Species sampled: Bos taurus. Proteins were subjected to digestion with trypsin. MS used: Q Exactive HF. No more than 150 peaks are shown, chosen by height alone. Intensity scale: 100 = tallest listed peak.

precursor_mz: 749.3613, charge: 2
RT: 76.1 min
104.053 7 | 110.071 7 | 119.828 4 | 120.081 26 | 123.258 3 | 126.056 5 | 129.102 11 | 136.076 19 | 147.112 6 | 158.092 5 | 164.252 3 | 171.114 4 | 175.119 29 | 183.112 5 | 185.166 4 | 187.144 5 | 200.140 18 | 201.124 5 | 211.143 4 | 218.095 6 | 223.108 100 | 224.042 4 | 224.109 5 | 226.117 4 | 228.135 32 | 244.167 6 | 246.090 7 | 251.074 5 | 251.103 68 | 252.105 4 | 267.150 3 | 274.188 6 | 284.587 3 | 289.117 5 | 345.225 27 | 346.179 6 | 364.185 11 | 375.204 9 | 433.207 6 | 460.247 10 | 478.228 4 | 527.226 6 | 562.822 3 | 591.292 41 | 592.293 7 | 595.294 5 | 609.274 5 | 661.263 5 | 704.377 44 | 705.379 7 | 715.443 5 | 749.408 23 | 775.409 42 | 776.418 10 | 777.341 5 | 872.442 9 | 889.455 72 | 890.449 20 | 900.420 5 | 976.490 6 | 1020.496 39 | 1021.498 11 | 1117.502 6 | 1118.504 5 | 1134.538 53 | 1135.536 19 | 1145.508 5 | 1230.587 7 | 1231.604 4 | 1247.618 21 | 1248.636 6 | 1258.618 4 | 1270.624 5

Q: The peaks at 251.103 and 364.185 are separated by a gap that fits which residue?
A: The match is leucine or isoleucine (L/I): gap 113.082, residue mass 113.084.

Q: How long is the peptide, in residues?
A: Residues: 13.

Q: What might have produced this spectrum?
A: SYLNMNAIMDAVR
Confidence: 99%

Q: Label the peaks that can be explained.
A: {"104.053": "immonium M", "136.076": "immonium Y", "158.092": "y1-17", "171.114": "int. AV", "175.119": "y1", "200.140": "int. LN-28", "218.095": "int. NM-28", "223.108": "a2", "224.109": "a2 iso1", "228.135": "int. LN", "246.090": "int. NM", "251.103": "b2", "252.105": "b2 iso1", "274.188": "y2", "345.225": "y3", "346.179": "b3-18", "364.185": "b3", "460.247": "y4", "478.228": "b4", "591.292": "y5", "592.293": "y5 iso1", "609.274": "b5", "704.377": "y6", "705.379": "y6 iso1", "775.409": "y7", "776.418": "y7 iso1", "889.455": "y8", "1020.496": "y9", "1021.498": "y9 iso1", "1117.502": "y10-17", "1118.504": "y10-17 iso1", "1134.538": "y10", "1135.536": "y10 iso1", "1230.587": "y11-17", "1247.618": "y11"}